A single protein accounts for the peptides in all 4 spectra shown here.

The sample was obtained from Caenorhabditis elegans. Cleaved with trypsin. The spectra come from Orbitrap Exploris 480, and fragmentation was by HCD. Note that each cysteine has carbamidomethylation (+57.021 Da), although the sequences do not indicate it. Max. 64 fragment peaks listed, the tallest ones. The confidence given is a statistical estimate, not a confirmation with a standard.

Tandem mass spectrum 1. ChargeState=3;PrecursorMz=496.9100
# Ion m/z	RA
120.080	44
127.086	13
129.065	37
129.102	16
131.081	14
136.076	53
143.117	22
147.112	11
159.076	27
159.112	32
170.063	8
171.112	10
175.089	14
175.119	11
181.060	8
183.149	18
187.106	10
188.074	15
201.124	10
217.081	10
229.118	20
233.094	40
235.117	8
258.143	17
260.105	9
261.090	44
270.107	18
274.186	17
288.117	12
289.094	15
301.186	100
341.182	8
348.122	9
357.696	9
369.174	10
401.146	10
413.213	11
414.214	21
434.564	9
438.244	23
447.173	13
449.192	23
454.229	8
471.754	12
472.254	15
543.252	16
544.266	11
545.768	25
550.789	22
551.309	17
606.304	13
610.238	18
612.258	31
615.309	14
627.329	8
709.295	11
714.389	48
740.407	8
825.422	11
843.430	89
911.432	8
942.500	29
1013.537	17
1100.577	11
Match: GAMESAVEYLHPGK [99%]
Explained peaks: 147.112 y1, 301.186 y3, 438.244 y4, 714.389 y6, 357.696 y6^2, 843.430 y7, 942.500 y8, 471.754 y8^2, 1013.537 y9, 1100.577 y10, 550.789 y10^2, 615.309 y11^2, 129.065 b2, 260.105 b3, 129.102 y1-H2O, 187.106 y2-NH3, 825.422 y7-H2O, 413.213 y7-H2O^2, 606.304 y11-H2O^2, 131.081 internal SA-CO, 143.117 internal AV-CO, 159.076 internal SA, 171.112 internal AV, 201.124 internal VE-CO, 217.081 internal ES, 229.118 internal VE, 233.094 internal ME-CO, 235.117 internal HP, 258.143 internal SAV, 261.090 internal ME, 270.107 internal ESA-H2O, 288.117 internal ESA, 348.122 internal MES, 414.214 internal YLH, 543.252 internal EYLH, 136.076 imm(Y)

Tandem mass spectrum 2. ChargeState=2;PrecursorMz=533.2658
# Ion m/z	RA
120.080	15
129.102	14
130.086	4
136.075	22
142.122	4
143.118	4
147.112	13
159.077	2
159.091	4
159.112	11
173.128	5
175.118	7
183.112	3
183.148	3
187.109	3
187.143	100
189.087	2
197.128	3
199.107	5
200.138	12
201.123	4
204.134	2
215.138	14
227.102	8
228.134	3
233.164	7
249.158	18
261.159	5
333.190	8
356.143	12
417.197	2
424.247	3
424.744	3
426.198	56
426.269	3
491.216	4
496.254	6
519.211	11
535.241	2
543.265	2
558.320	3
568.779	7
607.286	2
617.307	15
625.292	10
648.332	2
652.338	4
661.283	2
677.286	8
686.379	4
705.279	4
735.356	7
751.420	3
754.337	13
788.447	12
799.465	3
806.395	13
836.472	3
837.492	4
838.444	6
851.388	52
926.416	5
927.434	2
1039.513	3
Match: TIPEEYWK [99%]
Explained peaks: 147.112 y1, 333.190 y2, 496.254 y3, 625.292 y4, 754.337 y5, 851.388 y6, 426.198 y6^2, 215.138 b2, 129.102 y1-H2O, 130.086 y1-NH3, 607.286 y4-H2O, 417.197 y6-H2O^2, 197.128 b2-H2O, 187.143 a2, 199.107 internal PE-CO, 227.102 internal PE, 356.143 internal PEE, 705.279 internal PEEYW, 136.075 imm(Y), 159.091 imm(W)

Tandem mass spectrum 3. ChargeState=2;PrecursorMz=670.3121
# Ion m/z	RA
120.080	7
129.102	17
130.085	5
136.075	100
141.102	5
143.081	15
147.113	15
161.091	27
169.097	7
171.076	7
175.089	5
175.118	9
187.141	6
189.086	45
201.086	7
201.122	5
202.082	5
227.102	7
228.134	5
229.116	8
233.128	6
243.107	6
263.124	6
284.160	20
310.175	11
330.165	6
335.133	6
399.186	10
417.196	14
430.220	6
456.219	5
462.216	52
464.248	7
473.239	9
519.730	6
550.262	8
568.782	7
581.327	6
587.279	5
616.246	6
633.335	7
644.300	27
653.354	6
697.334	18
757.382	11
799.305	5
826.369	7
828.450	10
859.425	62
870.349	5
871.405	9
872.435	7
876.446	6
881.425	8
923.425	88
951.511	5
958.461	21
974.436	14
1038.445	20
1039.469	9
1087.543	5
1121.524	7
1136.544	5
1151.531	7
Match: STLDPEFEVM[Oxidation]R [99%]
Explained peaks: 175.118 y1, 550.262 y4, 697.334 y5, 826.369 y6, 923.425 y7, 462.216 y7^2, 1038.445 y8, 519.730 y8^2, 1151.531 y9, 189.086 b2, 417.196 b4, 633.335 y5-CH4SO, 859.425 y7-CH4SO, 430.220 y7-CH4SO^2, 1087.543 y9-CH4SO, 171.076 b2-H2O, 284.160 b3-H2O, 399.186 b4-H2O, 161.091 a2, 330.165 internal TLD, 120.080 imm(F)

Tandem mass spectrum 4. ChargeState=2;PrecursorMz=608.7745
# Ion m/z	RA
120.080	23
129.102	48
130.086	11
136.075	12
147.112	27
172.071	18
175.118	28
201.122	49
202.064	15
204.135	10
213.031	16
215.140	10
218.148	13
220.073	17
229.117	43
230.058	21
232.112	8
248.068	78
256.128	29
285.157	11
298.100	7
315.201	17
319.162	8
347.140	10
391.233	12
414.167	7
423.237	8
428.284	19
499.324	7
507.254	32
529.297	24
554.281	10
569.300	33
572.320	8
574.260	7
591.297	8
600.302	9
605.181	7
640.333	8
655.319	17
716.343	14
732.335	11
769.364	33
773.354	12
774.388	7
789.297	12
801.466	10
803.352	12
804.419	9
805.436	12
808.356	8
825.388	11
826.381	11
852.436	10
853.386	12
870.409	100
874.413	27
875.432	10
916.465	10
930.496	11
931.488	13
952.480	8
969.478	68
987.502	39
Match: SCVTNTMTFR [99%]
Explained peaks: 175.118 y1, 423.237 y3, 554.281 y4, 655.319 y5, 769.364 y6, 870.409 y7, 969.478 y8, 248.068 b2, 347.140 b3, 319.162 y5-H2O^2, 853.386 y7-NH3, 230.058 b2-H2O, 220.073 a2, 120.080 imm(F)

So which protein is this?
Nuclear pore complex protein Nup85 (npp-2, Q22078).

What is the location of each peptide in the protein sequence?
GAMESAVEYLHPGK (142-155), TIPEEYWK (156-163), STLDPEFEVMR (339-349), SCVTNTMTFR (417-426).

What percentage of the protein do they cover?
covered=43; length=598 residues; coverage=7%